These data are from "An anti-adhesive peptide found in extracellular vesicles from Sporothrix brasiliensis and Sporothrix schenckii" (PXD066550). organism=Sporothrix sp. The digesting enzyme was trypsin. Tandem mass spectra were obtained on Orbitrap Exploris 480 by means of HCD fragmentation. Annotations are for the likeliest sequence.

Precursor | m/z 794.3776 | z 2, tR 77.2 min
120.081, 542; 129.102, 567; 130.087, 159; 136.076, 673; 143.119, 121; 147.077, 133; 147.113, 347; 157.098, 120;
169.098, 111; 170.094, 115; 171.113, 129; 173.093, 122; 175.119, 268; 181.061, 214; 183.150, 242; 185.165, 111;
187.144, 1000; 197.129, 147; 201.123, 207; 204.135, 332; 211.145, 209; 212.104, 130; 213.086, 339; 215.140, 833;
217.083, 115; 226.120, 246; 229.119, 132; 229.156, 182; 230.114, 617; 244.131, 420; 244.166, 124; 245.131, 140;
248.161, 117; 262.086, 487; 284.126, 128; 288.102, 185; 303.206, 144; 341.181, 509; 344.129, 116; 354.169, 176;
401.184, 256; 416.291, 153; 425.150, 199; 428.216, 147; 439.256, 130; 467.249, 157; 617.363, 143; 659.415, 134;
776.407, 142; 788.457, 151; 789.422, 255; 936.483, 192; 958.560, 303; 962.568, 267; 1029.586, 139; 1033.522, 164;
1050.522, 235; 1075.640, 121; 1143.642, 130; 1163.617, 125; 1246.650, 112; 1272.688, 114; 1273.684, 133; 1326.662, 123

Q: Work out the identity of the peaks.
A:
- 147.11: y1
- 617.36: y6
- 936.48: y9
- 1050.52: y10
- 1163.62: y11
- 1326.66: y12
- 262.09: b2
- 425.15: b3
- 129.10: y1-H2O
- 130.09: y1-NH3
- 229.16: y2-NH3
- 120.08: immonium F
- 136.08: immonium Y

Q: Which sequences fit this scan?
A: NM(ox)YLNFGDLGSNVK
Confidence: 99%
Next best: none
Likely co-fragmented peptide: TIVENAGLEGSVIVGK, charge 2, m/z 793.44; its peaks: y2 204.14, b2 215.14, y3 303.21, y8 788.46, y10 958.56, y12 1143.64, y13 1272.69